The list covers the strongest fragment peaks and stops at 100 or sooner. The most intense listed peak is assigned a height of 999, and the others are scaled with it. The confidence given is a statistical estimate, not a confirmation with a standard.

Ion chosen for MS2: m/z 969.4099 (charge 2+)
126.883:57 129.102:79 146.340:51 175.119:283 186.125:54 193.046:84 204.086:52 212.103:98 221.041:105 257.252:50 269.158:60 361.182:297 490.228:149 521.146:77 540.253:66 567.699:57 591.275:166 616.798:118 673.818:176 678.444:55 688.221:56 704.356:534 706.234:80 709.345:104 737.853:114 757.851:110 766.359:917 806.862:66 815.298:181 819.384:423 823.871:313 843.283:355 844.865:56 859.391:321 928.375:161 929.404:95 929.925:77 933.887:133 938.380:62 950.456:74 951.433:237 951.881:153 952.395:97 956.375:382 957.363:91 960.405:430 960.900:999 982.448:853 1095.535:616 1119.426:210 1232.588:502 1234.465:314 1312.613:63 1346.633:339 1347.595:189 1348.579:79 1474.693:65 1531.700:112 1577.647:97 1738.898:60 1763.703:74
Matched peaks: y1 = 175.12, y3 = 361.18, y4 = 490.23, y5 = 591.28, y6 = 704.36, y7 = 819.38, y8 = 982.45, y9 = 1095.54, y10 = 1232.59, y10^2+ = 616.80, y11 = 1346.63, y11^2+ = 673.82, y12^2+ = 709.35, y13 = 1474.69, y13^2+ = 737.85, y14 = 1531.70, y14^2+ = 766.36, y15^2+ = 823.87, y16^2+ = 859.39, y17^2+ = 933.89, b2 = 221.04, b6 = 521.15, b8 = 706.23, b9 = 843.28, b10 = 956.38, b11 = 1119.43, b12 = 1234.47, b15 = 1577.65, b17 = 1763.70, y14-17^2+ = 757.85, b8-18 = 688.22, a2 = 193.05, a10 = 928.38, precursor-18^2+ = 960.41, precursor-17^2+ = 960.90
Candidate: AC[Methylthio]ADGGANHLYDLTEGER
Conf.: 99%
Explained intensity: 82%; Cleavages seen: 16 of 17; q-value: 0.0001; Neutral mass: 1936.805 Da

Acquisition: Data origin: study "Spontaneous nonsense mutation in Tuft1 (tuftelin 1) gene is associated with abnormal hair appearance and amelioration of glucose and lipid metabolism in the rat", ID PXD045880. The sample was taken from Rattus norvegicus. Sample details: strain: BXH6 recombinant inbred; material: liver; genotype: wild type. The peptides come from proteins digested with trypsin. Fragmentation was carried out by HCD, with Orbitrap Exploris 480 as the instrument.